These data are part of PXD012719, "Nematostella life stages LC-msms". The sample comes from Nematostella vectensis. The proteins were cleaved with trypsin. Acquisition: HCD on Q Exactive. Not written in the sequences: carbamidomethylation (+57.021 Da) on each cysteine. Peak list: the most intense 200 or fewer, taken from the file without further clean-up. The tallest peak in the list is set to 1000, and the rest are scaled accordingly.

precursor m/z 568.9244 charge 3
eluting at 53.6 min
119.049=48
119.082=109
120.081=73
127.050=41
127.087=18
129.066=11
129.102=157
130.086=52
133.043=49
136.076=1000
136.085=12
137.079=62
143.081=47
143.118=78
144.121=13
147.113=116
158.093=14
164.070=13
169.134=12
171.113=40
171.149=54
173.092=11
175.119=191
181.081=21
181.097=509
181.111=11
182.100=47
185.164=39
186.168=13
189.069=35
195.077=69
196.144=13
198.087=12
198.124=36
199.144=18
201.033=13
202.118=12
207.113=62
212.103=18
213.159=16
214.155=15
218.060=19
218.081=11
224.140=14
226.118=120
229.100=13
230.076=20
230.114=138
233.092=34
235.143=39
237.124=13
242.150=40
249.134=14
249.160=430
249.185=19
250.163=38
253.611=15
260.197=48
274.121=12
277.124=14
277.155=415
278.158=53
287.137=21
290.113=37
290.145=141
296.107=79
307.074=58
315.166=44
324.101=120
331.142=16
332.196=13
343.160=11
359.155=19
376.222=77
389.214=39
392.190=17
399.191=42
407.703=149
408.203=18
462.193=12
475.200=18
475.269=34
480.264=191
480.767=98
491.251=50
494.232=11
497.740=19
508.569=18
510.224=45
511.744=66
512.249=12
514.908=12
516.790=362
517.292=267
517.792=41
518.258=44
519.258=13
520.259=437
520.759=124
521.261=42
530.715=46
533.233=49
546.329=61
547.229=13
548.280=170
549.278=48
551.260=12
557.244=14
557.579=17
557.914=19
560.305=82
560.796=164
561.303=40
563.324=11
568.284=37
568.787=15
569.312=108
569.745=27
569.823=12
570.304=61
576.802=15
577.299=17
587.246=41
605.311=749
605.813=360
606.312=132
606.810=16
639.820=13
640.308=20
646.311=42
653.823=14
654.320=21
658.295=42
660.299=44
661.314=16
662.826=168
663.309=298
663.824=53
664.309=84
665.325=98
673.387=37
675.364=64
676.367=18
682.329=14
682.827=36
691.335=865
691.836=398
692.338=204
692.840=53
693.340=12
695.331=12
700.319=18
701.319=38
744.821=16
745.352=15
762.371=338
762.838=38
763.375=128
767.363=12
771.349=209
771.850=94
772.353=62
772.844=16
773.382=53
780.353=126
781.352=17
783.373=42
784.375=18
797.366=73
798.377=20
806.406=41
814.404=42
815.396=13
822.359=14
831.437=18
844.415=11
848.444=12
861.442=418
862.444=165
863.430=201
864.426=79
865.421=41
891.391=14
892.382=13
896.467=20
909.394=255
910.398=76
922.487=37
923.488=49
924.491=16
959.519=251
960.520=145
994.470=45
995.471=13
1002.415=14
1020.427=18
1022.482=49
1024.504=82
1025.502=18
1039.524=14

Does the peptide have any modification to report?
Modified: yes (deamidation on N4).

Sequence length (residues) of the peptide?
Residue count: 14.

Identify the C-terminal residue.
R, that is, arginine.

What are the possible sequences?
YCGN[+0.9840]GIPQPPECRR (confidence 0.99)

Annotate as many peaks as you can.
immonium C(cam) = 133.043 | immonium Y = 136.076 | immonium Y isotope = 137.079 | y1-NH3 = 158.093 | y1 = 175.119 | internal GN[+0.9840]G = 230.076 | a2 = 296.107 | b2 = 324.101 | internal GN[+0.9840]GI = 343.160 | y6-NH3++ = 399.191 | y6++ = 407.703 | y6++ isotope = 408.203 | y3 = 491.251 | y8-NH3++ = 511.744 | y8-NH3++ isotope = 512.249 | y8++ = 520.259 | y8++ isotope = 520.759 | y8++ 2nd isotope = 521.261 | y9++ = 576.802 | y9++ isotope = 577.299 | y10++ = 605.311 | y10++ isotope = 605.813 | y10++ 2nd isotope = 606.312 | y10++ 3rd isotope = 606.810 | y11-H2O++ = 653.823 | y11-H2O++ isotope = 654.320 | y11++ = 662.826 | y12-H2O++ = 682.329 | y12-NH3++ = 682.827 | y12++ = 691.335 | y12++ isotope = 691.836 | y12++ 2nd isotope = 692.338 | y12++ 3rd isotope = 692.840 | y5-NH3 = 700.319 | y13-NH3++ = 762.838 | y13++ = 771.349 | y13++ isotope = 771.850 | y13++ 2nd isotope = 772.353 | y6-NH3 = 797.366 | y6 = 814.404 | y8-NH3 = 1022.482